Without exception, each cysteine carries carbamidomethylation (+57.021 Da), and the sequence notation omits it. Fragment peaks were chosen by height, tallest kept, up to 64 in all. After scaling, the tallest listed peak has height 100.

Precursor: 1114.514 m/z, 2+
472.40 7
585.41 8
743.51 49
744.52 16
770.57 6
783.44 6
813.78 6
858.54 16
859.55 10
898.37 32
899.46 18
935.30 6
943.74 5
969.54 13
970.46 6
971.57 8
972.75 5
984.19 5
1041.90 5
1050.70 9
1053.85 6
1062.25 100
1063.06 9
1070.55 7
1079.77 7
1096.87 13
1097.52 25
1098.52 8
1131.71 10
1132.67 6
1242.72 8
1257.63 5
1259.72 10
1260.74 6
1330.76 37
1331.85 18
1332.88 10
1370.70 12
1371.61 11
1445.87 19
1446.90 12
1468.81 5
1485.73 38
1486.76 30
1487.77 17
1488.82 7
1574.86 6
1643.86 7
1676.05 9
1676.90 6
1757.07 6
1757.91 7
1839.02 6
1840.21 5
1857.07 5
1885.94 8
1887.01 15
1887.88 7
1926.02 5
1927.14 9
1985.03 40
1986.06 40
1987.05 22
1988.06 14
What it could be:
1) K(+14.02)CSYTEDAQCIDGTIEVPK (likely, 65%)
2) KCSYTE(+14.02)DAQCIDGTIEVPK (unlikely, 20%)
Source protein: Beta-2-glycoprotein 1 (APOH, P02749)
Residues: 306-324
Annotation, assuming the first: y4+ = 472.40, y5+ = 585.41, y7+ = 743.51, y8+ = 858.54, y9+ = 971.57, y10+ = 1131.71, y11+ = 1259.72, y12+ = 1330.76, y13+ = 1445.87, y14+ = 1574.86, y15+ = 1676.05, y16+ = 1839.02, y17+ = 1926.02, b6+ = 783.44, b7+ = 898.37, b8+ = 969.54, b9+ = 1097.52, b10+ = 1257.63, b11+ = 1370.70, b12+ = 1485.73, b14+ = 1643.86, b16+ = 1885.94, b17+ = 1985.03, y11-NH3+ = 1242.72, b12-NH3+ = 1468.81, y7+ M+1 = 744.52, y8+ M+1 = 859.55, b7+ M+1 = 899.46, b8+ M+1 = 970.46, y9+ M+1 = 972.75, b9+ M+1 = 1098.52, y10+ M+1 = 1132.67, y11+ M+1 = 1260.74, y12+ M+1 = 1331.85, b11+ M+1 = 1371.61, y13+ M+1 = 1446.90, b12+ M+1 = 1486.76, y15+ M+1 = 1676.90, y16+ M+1 = 1840.21, b17+ M+1 = 1986.06

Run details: In terms of species, the sample is from Homo sapiens. Conditions of this sample: material: carotid atherosclerotic plaque tissue; clinical group: carotid atherosclerosis; method: SDS-PAGE in-gel tryptic digest, label-free LC-MS/MS; fraction: gel band 9. The peptides result from digestion with trypsin. Fragmented by CID. Fragments were measured at unit resolution, so match them within 0.5 m/z.